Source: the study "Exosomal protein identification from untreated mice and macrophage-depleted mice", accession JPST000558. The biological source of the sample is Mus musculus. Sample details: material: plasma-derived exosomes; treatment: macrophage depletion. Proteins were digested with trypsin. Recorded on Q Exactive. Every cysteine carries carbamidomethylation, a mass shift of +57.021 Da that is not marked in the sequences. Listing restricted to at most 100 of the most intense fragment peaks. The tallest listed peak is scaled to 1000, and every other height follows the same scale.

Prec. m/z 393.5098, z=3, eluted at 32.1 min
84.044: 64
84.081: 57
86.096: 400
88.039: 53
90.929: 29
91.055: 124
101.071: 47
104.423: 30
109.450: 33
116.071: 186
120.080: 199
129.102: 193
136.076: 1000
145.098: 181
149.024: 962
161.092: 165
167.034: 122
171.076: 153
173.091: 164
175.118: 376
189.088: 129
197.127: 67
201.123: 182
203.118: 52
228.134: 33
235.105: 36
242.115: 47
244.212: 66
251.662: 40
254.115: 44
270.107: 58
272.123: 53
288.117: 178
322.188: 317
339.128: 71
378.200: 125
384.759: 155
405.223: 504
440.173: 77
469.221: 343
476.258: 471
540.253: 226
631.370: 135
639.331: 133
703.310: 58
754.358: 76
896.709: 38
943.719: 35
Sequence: TSTADYAM[+15.9949]FR
Confidence: high
Formula: C50H75N13O18S
Theoretical neutral mass: 1177.5074 Da
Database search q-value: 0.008
Ions assigned:
immonium D: 88.039
immonium F: 120.080
immonium Y: 136.076
a2: 161.092
b2-H2O: 171.076
y1: 175.118
b2: 189.088
int(TAD-H2O): 270.107
b3-H2O: 272.123
int(TAD): 288.117
y2: 322.188
y3-CH4SO: 405.223
y3: 469.221
y4-CH4SO: 476.258
y4: 540.253
y5: 703.310